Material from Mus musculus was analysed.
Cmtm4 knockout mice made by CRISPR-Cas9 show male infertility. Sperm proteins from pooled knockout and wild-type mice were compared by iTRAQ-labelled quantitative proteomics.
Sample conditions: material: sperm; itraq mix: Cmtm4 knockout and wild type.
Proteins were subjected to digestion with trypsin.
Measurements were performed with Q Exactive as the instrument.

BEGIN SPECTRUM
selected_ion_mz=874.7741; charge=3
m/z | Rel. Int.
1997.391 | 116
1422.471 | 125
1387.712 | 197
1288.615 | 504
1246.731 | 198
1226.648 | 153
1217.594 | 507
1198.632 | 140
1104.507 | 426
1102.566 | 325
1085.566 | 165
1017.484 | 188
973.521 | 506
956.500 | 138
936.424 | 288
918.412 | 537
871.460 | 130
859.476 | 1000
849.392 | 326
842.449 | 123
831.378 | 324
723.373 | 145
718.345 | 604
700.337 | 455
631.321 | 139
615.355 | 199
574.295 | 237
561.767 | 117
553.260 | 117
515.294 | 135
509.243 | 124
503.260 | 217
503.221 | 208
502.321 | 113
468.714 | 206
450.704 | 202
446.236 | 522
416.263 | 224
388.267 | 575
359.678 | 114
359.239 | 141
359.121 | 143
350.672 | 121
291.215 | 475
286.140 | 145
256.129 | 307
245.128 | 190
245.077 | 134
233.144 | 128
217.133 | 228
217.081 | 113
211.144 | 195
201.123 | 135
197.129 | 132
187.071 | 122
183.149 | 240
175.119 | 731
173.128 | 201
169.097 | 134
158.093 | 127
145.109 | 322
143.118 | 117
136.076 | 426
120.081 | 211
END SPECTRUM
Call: [iTRAQ4plex]-VSN[Deamidated]GAGSMSVSLVADENPFAQGALR (probable, 95%)
Calculated monoisotopic mass: 2621.2877 Da
Residues whose order the peaks leave open: V1-N3, V10-L12, P18-F19, A20-Q21, A23-L24
Explained peaks:
y1: 175.119
y3: 359.239
y4: 416.263
y6: 615.355
y8: 859.476
y9: 973.521
y10: 1102.566
y11: 1217.594
y12: 1288.615
y13: 1387.712
b3: 446.236
b4: 503.260
b5: 574.295
b6: 631.321
b7: 718.345
b8: 849.392
b9: 936.424
y1-NH3: 158.093
y8-NH3: 842.449
y9-NH3: 956.500
b7-H2O: 700.337
b8-H2O: 831.378
b9-H2O: 918.412
b10-H2O: 1017.484
b11-H2O: 1104.507
SL-CO internal: 173.128
AD internal: 187.071
SL internal: 201.123
DE-CO internal: 217.081
PF-CO internal: 217.133
DE internal: 245.077
PF internal: 245.128
VAD internal: 286.140
DEN internal: 359.121
F immonium: 120.081
tag ion: 145.109